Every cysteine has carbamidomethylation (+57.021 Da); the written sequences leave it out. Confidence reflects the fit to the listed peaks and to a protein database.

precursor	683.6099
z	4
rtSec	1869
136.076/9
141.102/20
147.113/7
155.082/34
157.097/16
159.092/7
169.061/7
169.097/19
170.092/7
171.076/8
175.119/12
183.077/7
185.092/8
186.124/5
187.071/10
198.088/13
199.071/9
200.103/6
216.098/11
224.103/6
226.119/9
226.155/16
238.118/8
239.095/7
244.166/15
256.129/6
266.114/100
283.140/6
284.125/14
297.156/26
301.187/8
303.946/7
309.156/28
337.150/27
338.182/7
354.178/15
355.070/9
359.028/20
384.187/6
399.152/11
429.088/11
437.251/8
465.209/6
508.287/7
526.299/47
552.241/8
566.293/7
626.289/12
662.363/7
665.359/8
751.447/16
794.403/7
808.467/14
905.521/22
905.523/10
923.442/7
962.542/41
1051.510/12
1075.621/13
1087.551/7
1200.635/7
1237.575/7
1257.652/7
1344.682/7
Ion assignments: {"b3-H2O": 266.114, "y6": 526.299, "y11": 962.542, "GP internal": 155.082, "GPGP internal": 309.156, "b4-H2O": 337.150, "PAQ internal": 297.156, "y10": 905.521, "PA-CO internal": 141.102, "PA internal": 169.097, "y2-H2O": 226.155, "SP-CO internal": 157.097, "y8": 751.447, "y2": 244.166, "GPAQ internal": 354.178, "y9": 808.467, "b3": 284.125, "QS-H2O internal": 198.088, "y12": 1075.621, "PGEDAR internal": 626.289, "PGED internal": 399.152, "QS internal": 216.098, "b2": 187.071, "GPA internal": 226.119, "SP internal": 185.092, "y3": 301.187, "b6-H2O": 552.241, "y1": 147.113, "PKPGAG internal": 508.287, "b2-H2O": 169.061, "PGAG internal": 283.140, "PAQS internal": 384.187, "AQ internal": 200.103, "b5-H2O": 465.209, "a3": 256.129}
Proposed sequence: EGPAQSPGEDARPGPPLLGPGPKPGAGPK - 0.90
Modifications: none; Molecular formula: C120H191N35O38; Precursor error: +0.6 ppm; Backbone bonds with an ion: 11 of 28; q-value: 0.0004; From protein: Procollagen C-endopeptidase enhancer (PCOLCE, F6WZ69); Measured neutral mass: 2730.410 Da
Probable second peptide in the scan: KWQEEVEVYR, charge 2, m/z 683.34; its peaks: y1 175.119, y2 338.182, y3 437.251, y4 566.293, y5 665.359, y6 794.403, y7 923.442, y8 1051.510

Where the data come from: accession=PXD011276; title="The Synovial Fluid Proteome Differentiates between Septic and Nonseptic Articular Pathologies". This sample is of Equus caballus origin. The study profiles the equine synovial fluid proteome to find protein markers that separate septic from non-septic joint disease, and osteoarthritis from osteochondrosis. Synovial fluid from clinically diagnosed horses and from healthy abattoir joints was compared by label-free quantitative proteomics. The runs here cover the healthy, osteoarthritis and osteochondrosis groups. Experimental condition: material: synovial fluid; health: osteochondrosis; extract: ProteoMiner low-abundance protein enrichment, on-bead tryptic digest. Protease: trypsin. The mass spectrometer was Q Exactive.